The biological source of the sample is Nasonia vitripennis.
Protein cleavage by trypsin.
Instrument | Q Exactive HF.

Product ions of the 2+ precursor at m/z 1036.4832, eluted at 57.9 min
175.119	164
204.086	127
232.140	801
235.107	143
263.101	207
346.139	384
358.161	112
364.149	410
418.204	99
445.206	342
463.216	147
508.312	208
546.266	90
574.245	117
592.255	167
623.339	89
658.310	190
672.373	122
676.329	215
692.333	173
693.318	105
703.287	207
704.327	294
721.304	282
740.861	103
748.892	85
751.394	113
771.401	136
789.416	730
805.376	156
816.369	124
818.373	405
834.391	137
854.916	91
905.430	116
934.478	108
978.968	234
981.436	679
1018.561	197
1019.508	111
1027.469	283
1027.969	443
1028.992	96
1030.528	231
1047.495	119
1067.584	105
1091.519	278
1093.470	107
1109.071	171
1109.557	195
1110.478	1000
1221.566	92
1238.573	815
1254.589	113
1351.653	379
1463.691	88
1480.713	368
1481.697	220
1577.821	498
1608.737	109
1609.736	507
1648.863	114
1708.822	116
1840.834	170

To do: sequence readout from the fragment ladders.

The precursor is at m/z 1036.4832, its charge is 2+, and its neutral mass is 2070.952 Da.

y ions: C-terminus first, starting mass water plus a proton (19.018):
y1 175.119: +156.101 = R
y2 232.140: +57.021 = G
y 418.204: +186.064 = tentatively W, or A + D, or E + G, order unknown
y 546.266: +128.062 = Q
y 704.327: +158.061 = tentatively A + S, or G + T, order unknown
y 818.373: +114.046 = N
y 981.436: +163.063 = Y
y 1110.478: +129.042 = E
y 1238.573: +128.095 = K
y 1351.653: +113.080 = L/I
y 1480.713: +129.060 = E
y 1609.736: +129.023 = E
y 1708.822: +99.086 = V
Last y ion to MH+: 363.14 = unidentified residues

With a proton (1.007) as the starting point, the b ladder from the N-terminus reads:
b2 263.101: +262.094 = tentatively D + F, or M + M, order unknown
b3 364.149: +101.048 = T
b4 463.216: +99.067 = V
b5 592.255: +129.039 = E
b6 721.304: +129.049 = E
b7 834.391: +113.087 = L/I
b9 1091.519: +257.128 = tentatively A + W, or E + K, order unknown
b10 1254.589: +163.070 = Y
b 1840.834: +586.245 = unidentified residues
Interval from the last b ion to the full peptide (MH+ less H2O): 213.11 = tentatively G + R, or N + V, order unknown

Putting the steps together: <262.094>TVEELKEYN<158.061>Q<186.064>GR. This is not a full sequence. Each L may be isoleucine.

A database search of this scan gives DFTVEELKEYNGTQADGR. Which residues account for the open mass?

262.094 Da is DF, whose residues add up to 262.095.
158.061 Da is GT, whose residues add up to 158.069.
186.064 Da is AD, whose residues add up to 186.064.
The peptide's calculated mass is 2070.949 Da.

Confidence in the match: 0.99
Matched peaks: 175.119: y1 | 232.140: y2 | 418.204: y4 | 546.266: y5 | 704.327: y7 | 818.373: y8 | 981.436: y9 | 1110.478: y10 | 1238.573: y11 | 1351.653: y12 | 676.329: y12²⁺ | 1480.713: y13 | 740.861: y13²⁺ | 1609.736: y14 | 805.376: y14²⁺ | 1708.822: y15 | 854.916: y15²⁺ | 905.430: y16²⁺ | 978.968: y17²⁺ | 263.101: b2 | 364.149: b3 | 463.216: b4 | 592.255: b5 | 721.304: b6 | 834.391: b7 | 1091.519: b9 | 1254.589: b10 | 1840.834: b16 | 1093.470: y10-NH3 | 1221.566: y11-NH3 | 1463.691: y13-NH3 | 346.139: b3-H2O | 445.206: b4-H2O | 574.245: b5-H2O | 703.287: b6-H2O | 816.369: b7-H2O | 235.107: a2 | 1027.469: p-H2O²⁺ | 1027.969: p-NH3²⁺ | 358.161: int. VEE